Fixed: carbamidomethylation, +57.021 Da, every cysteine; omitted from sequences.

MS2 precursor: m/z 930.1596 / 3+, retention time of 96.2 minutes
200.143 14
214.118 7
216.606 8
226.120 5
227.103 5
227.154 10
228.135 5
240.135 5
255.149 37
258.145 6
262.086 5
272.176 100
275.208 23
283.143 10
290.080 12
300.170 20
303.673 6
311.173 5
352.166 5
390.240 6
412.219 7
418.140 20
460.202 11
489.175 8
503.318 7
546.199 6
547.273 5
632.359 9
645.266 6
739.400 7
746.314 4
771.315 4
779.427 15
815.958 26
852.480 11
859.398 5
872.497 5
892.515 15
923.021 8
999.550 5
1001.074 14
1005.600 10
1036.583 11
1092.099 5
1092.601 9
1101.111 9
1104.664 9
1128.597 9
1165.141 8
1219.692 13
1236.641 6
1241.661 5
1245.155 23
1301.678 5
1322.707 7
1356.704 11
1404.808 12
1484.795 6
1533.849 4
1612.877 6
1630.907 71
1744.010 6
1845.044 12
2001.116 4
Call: WICEQAGVTLPEGKDVLLFELDKK
Confidence in the match: 99%
Bond coverage: 19 of 23
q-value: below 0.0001
From protein: Aldehyde-alcohol dehydrogenase (adhE, A0AAX1K2M4)
Position in protein: 315-338
Protein's organism: Streptococcus mutans
Labelled peaks:
200.143 14 unknown
214.118 7 unknown
216.606 8 unknown
226.120 5 unknown
227.103 5 internal PE
227.154 10 unknown
228.135 5 internal AGV
240.135 5 internal GVT-H2O
255.149 37 unknown
258.145 6 internal GVT
262.086 5 internal CE-CO
272.176 100 a2
275.208 23 y2
283.143 10 unknown
290.080 12 internal CE
300.170 20 b2
303.673 6 unknown
311.173 5 unknown
352.166 5 unknown
390.240 6 y3
412.219 7 internal PEGK
418.140 20 internal CEQ
460.202 11 b3
489.175 8 internal CEQA
503.318 7 y4
546.199 6 unknown
547.273 5 unknown
632.359 9 y5
645.266 6 unknown
739.400 7 unknown
746.314 4 unknown
771.315 4 b6-NH3
779.427 15 y6
815.958 26 y14^2+
852.480 11 unknown
859.398 5 unknown
872.497 5 y15^2+
892.515 15 y7
923.021 8 y16^2+
999.550 5 unknown
1001.074 14 y18^2+
1005.600 10 y8
1036.583 11 y19^2+
1092.099 5 y20-NH3^2+
1092.601 9 y20-NH3^2+ isotope
1101.111 9 unknown
1104.664 9 y9
1128.597 9 unknown
1165.141 8 y21^2+
1219.692 13 y10
1236.641 6 y22-NH3^2+
1241.661 5 unknown
1245.155 23 y22^2+
1301.678 5 y23^2+
1322.707 7 unknown
1356.704 11 unknown
1404.808 12 y12
1484.795 6 unknown
1533.849 4 y13
1612.877 6 y14-H2O
1630.907 71 y14
1744.010 6 y15
1845.044 12 y16
2001.116 4 y18

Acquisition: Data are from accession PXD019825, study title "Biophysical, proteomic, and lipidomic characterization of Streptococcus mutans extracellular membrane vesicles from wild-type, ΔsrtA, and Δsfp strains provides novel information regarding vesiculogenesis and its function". The sample analysed here came from Streptococcus mutans serotype C. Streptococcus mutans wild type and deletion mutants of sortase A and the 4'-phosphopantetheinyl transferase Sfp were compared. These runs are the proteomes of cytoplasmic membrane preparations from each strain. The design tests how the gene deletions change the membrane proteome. Experimental condition: material: cytoplasmic membrane; medium: Terleckyj defined medium; genotype: wild type. The digesting enzyme was trypsin. MS instrument: Q Exactive HF.